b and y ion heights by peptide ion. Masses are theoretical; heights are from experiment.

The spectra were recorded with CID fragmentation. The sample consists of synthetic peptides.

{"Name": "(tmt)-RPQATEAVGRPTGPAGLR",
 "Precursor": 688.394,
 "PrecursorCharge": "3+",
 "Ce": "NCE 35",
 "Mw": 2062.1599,
 "peaks": {"306.1950": [1.00, "b3^2"],"345.2245": [4.00, "y3"],"384.7218": [4.00, "y8^2"],"386.2713": [14.00, "b1"],"392.2374": [1.00, "b5^2"],"456.7587": [9.00, "b6^2"],"483.3241": [1.00, "b2"],"491.2831": [2.00, "y10^2"],"492.2772": [9.00, "b7^2"],"513.3143": [3.00, "y5"],"540.8173": [2.00, "y11^2"],"541.8114": [9.00, "b8^2"],"570.3358": [9.00, "y6"],"576.3358": [52.98, "y12^2"],"611.3827": [2.00, "b3"],"640.8571": [3.00, "y13^2"],"648.3727": [26.00, "b10^2"],"671.3835": [4.00, "y7"],"726.8995": [4.00, "y15^2"],"768.4363": [54.98, "y8"],"775.9337": [3.00, "b13^2"],"783.4675": [1.00, "b5"],"839.4552": [100.00, "y17^2"],"859.9786": [5.00, "b15^2"],"888.4893": [15.00, "b16^2"],"912.5101": [18.01, "b6"],"924.5374": [3.00, "y9"],"945.0314": [43.99, "b17^2"],"983.5472": [4.00, "b7"],"1082.6156": [3.00, "b8"],"1139.6371": [2.00, "b9"]}}

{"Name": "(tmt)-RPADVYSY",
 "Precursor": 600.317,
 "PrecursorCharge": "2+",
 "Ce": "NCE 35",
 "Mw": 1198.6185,
 "peaks": {"182.0812": [7.00, "y1"],"269.1132": [15.00, "y2"],"335.1977": [87.99, "b4^2"],"384.7319": [18.99, "b5^2"],"386.2713": [11.00, "b1"],"432.1765": [3.00, "y3"],"466.2636": [48.00, "b6^2"],"483.3241": [2.00, "b2"],"509.7796": [100.00, "b7^2"],"531.2449": [2.00, "y4"],"554.3612": [8.00, "b3"],"669.3881": [22.00, "b4"],"717.3090": [1.00, "y6"],"768.4565": [14.00, "b5"],"814.3618": [7.00, "y7"],"931.5199": [24.00, "b6"],"1018.5519": [7.00, "b7"]}}

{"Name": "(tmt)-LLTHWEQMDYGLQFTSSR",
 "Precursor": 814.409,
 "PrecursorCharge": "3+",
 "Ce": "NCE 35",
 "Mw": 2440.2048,
 "peaks": {"262.1510": [1.00, "y2"],"343.2543": [6.00, "b1"],"347.7261": [5.00, "b4^2"],"349.1830": [5.00, "y3"],"440.7657": [10.00, "b5^2"],"450.2307": [10.00, "y4"],"456.3383": [8.00, "b2"],"505.2870": [34.01, "b6^2"],"529.7669": [3.00, "y9^2"],"557.3860": [11.00, "b3"],"569.3163": [62.01, "b7^2"],"587.2804": [3.00, "y10^2"],"597.2991": [21.00, "y5"],"634.8366": [21.00, "b8^2"],"652.8006": [5.00, "y11^2"],"692.3500": [100.00, "b9^2"],"694.4449": [37.99, "b4"],"716.8299": [5.00, "y12^2"],"725.3577": [28.00, "y6"],"773.8817": [40.99, "b10^2"],"781.3512": [10.00, "y13^2"],"802.3925": [25.00, "b11^2"],"838.4418": [12.00, "y7"],"858.9345": [13.00, "b12^2"],"874.3909": [8.00, "y14^2"],"880.5242": [10.00, "b5"],"895.4632": [40.99, "y8"],"922.9637": [31.01, "b13^2"],"942.9203": [5.00, "y15^2"],"993.4442": [3.00, "y16^2"],"996.4980": [12.00, "b14^2"],"1009.5668": [10.00, "b6"],"1047.0219": [7.00, "b15^2"],"1049.9862": [3.00, "y17^2"],"1058.5265": [32.01, "y9"],"1090.5378": [2.00, "b16^2"],"1134.0538": [8.00, "b17^2"],"1137.6254": [2.00, "b7"],"1173.5535": [27.00, "y10"],"1268.6659": [2.00, "b8"],"1304.5940": [15.00, "y11"],"1383.6929": [2.00, "b9"],"1432.6526": [9.00, "y12"],"1561.6952": [5.00, "y13"]}}

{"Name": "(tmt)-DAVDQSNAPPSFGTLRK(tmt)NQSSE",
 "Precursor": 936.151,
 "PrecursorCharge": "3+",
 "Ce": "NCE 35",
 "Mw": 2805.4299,
 "peaks": {"345.1971": [17.00, "b1"],"416.2343": [13.00, "b2"],"515.3027": [21.00, "b3"],"539.2961": [2.00, "y7^2"],"595.8382": [2.00, "y8^2"],"630.3297": [77.00, "b4"],"646.3620": [2.00, "y9^2"],"674.8727": [3.00, "y10^2"],"748.4069": [8.00, "y11^2"],"758.3882": [13.00, "b5"],"791.9230": [6.00, "y12^2"],"840.4493": [6.00, "y13^2"],"845.4202": [8.00, "b6"],"888.9757": [100.00, "y14^2"],"921.4839": [13.00, "y6"],"924.4943": [9.00, "y15^2"],"943.4839": [2.00, "b16^2"],"959.4631": [23.00, "b7"],"981.5157": [11.00, "y16^2"],"1025.0317": [20.00, "y17^2"],"1030.5002": [43.99, "b8"],"1077.5850": [3.00, "y7"],"1089.0610": [87.99, "y18^2"],"1122.1129": [1.00, "b17^2"],"1127.5530": [2.00, "b9"],"1146.5745": [25.00, "y19^2"],"1179.1343": [2.00, "b18^2"],"1190.6691": [1.00, "y8"],"1196.1088": [15.00, "y20^2"],"1231.6273": [41.99, "y21^2"],"1243.1636": [1.00, "b19^2"],"1311.6378": [2.00, "b11"],"1348.7382": [4.00, "y10"],"1495.8066": [2.00, "y11"],"1582.8386": [2.00, "y12"],"1679.8914": [6.00, "y13"],"1776.9442": [8.00, "y14"],"1847.9813": [1.00, "y15"]}}

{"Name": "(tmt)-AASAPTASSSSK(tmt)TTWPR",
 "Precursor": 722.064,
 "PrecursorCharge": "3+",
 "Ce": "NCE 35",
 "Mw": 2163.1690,
 "peaks": {"272.1717": [10.87, "y2"],"301.2073": [17.40, "b1"],"372.2444": [19.57, "b2"],"458.2510": [10.87, "y3"],"459.2765": [34.79, "b3"],"509.3058": [4.35, "y6^2"],"530.3136": [56.54, "b4"],"552.8218": [8.70, "y7^2"],"559.2987": [10.87, "y4"],"596.3378": [10.87, "y8^2"],"627.3663": [6.52, "b5"],"639.8538": [15.22, "y9^2"],"660.3464": [21.74, "y5"],"683.3698": [26.10, "y10^2"],"728.4140": [8.70, "b6"],"752.9222": [21.74, "b12^2"],"769.4122": [4.35, "y12^2"],"799.4511": [13.05, "b7"],"803.4460": [19.57, "b13^2"],"817.9386": [100.00, "y13^2"],"853.4572": [58.69, "y14^2"],"886.4832": [15.22, "b8"],"896.9732": [45.65, "y15^2"],"932.4918": [76.07, "y16^2"],"947.0095": [23.91, "b15^2"],"973.5152": [8.70, "b9"],"995.5359": [39.14, "b16^2"],"1017.6043": [6.52, "y6"],"1104.6364": [6.52, "y7"],"1147.5792": [2.17, "b11"],"1191.6683": [8.70, "y8"],"1278.7003": [6.52, "y9"],"1365.7324": [8.70, "y10"],"1436.7695": [2.17, "y11"],"1634.8700": [8.70, "y13"]}}

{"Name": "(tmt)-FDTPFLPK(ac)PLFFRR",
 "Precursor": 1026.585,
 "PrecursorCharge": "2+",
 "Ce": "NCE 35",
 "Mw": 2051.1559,
 "peaks": {"377.2386": [2.00, "b1"],"492.2656": [29.00, "b2"],"551.8297": [3.00, "y8^2"],"593.3132": [7.00, "b3"],"608.3717": [3.00, "y9^2"],"657.8684": [2.00, "b9^2"],"681.9059": [2.00, "y10^2"],"730.4323": [5.00, "y11^2"],"780.9561": [100.00, "y12^2"],"835.4937": [3.00, "y6"],"837.4344": [6.00, "b5"],"838.4696": [7.00, "y13^2"],"939.5294": [15.00, "b13^2"],"950.5185": [10.00, "b6"],"1005.5992": [7.00, "y7"],"1102.6520": [6.00, "y8"],"1215.7361": [2.00, "y9"],"1217.6768": [5.00, "b8"],"1459.8573": [3.00, "y11"],"1560.9049": [10.00, "y12"],"1878.0515": [7.00, "b13"]}}

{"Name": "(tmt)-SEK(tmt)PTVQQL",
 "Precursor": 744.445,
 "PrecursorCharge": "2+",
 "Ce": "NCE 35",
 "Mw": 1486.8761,
 "peaks": {"260.1605": [1.00, "y2"],"317.2022": [2.00, "b1"],"388.2191": [3.00, "y3"],"446.2448": [9.00, "b2"],"450.7814": [2.00, "b4^2"],"487.2875": [3.00, "y4"],"501.3052": [9.00, "b5^2"],"550.8394": [27.00, "b6^2"],"614.8687": [64.01, "b7^2"],"678.8980": [100.00, "b8^2"],"685.3879": [10.00, "y6"],"803.5027": [20.00, "b3"],"1001.6031": [5.00, "b5"],"1042.6458": [11.00, "y7"],"1100.6716": [14.00, "b6"],"1171.6884": [2.00, "y8"],"1228.7301": [9.00, "b7"]}}

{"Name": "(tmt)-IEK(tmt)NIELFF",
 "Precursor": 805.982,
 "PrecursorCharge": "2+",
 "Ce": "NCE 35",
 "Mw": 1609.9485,
 "peaks": {"343.2543": [2.00, "b1"],"472.2969": [11.00, "b2"],"528.8445": [14.00, "b5^2"],"593.3658": [89.99, "b6^2"],"649.9078": [100.00, "b7^2"],"723.4421": [60.99, "b8^2"],"829.5547": [1.00, "b3"],"943.5977": [2.00, "b4"],"1056.6818": [2.00, "b5"],"1139.6663": [3.00, "y7"],"1185.7244": [4.00, "b6"],"1268.7089": [4.00, "y8"],"1298.8083": [3.00, "b7"]}}

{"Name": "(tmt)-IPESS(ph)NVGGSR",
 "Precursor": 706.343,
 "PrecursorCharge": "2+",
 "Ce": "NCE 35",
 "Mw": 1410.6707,
 "peaks": {"262.1510": [1.00, "y2"],"319.1725": [4.00, "y3"],"343.2543": [100.00, "b1"],"376.1939": [27.00, "y4"],"378.6555": [2.00, "y7^2"],"475.2623": [6.00, "y5"],"486.6927": [4.00, "y9^2"],"535.2191": [7.00, "y10^2"],"569.3496": [35.01, "b3"],"589.3052": [34.01, "y6"],"656.3817": [23.00, "b4"],"756.3036": [3.00, "y7"],"823.3800": [5.00, "b5"],"843.3356": [13.00, "y8"],"937.4230": [3.00, "b6"],"972.3782": [50.98, "y9"],"1036.4913": [16.00, "b7"],"1069.4310": [89.01, "y10"],"1093.5128": [3.00, "b8"],"1237.5663": [10.00, "b10"]}}

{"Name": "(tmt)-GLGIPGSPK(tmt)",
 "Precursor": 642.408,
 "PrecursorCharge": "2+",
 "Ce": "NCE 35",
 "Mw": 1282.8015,
 "peaks": {"287.1917": [4.00, "b1"],"376.2757": [4.00, "y1"],"400.2757": [6.00, "b2"],"457.2972": [32.01, "b3"],"473.3285": [24.00, "y2"],"560.3605": [4.00, "y3"],"570.3813": [68.99, "b4"],"617.3820": [4.00, "y4"],"714.4348": [100.00, "y5"],"724.4555": [2.00, "b6"],"811.4875": [9.00, "b7"],"827.5188": [3.00, "y6"],"884.5403": [8.00, "y7"],"997.6243": [2.00, "y8"]}}

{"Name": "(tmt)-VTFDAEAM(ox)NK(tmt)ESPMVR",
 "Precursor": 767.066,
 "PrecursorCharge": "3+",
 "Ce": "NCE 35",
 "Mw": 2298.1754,
 "peaks": {"589.3126": [50.00, "y5"],"692.3817": [100.00, "b4"],"704.3679": [50.00, "y10^2"],"804.4078": [100.00, "y12^2"],"855.9423": [50.00, "b11^2"],"892.4614": [25.00, "b6"],"985.9793": [25.00, "y15^2"],"1063.0392": [25.00, "b15^2"]}}